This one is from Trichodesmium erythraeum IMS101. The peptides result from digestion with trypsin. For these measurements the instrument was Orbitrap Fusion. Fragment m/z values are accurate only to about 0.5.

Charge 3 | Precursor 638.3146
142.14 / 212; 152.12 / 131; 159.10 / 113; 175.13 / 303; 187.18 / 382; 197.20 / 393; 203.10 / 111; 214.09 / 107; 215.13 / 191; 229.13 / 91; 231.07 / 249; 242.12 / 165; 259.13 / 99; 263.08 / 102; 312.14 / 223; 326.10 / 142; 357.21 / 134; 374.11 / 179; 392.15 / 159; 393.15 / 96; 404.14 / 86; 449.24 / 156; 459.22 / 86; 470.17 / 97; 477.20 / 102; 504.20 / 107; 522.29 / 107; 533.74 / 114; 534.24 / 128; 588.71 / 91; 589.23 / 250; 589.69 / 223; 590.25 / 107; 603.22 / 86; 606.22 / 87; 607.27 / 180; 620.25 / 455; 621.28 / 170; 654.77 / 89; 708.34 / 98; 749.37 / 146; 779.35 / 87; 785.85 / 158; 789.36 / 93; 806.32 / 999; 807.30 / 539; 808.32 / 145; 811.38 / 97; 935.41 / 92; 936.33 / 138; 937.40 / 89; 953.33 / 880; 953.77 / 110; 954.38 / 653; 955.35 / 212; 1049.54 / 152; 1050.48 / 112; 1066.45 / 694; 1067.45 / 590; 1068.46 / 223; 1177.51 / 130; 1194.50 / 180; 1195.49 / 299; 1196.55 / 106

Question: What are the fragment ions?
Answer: y1 175.13, y2 312.14, y3 449.24, y5 620.25, y6 749.37, y7 806.32, y8 953.33, y8^2 477.20, y9 1066.45, y9^2 534.24, y10 1194.50, y11^2 654.77, y13^2 785.85, b2 215.13, b5 606.22, y5-NH3 603.22, y8-H2O 935.41, y8-NH3 936.33, y10-NH3 1177.51, b3-H2O 326.10, a2 187.18, y5 M+1 621.28, y7 M+1 807.30, y8-NH3 M+1 937.40, y9 M+1 1067.45

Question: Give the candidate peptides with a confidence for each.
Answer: {"LTEFDLQLFGEGNHHR": "very strong"}

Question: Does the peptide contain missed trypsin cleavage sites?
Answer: No missed sites.

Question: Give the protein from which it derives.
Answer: 1,4-alpha-glucan branching enzyme GlgB (glgB, Q114I1), residues 106 to 121.

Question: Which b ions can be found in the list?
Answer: b2 and b5.

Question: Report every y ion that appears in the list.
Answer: y1, y2, y3, y5, y6, y7, y8, y9, y10, y11 and y13.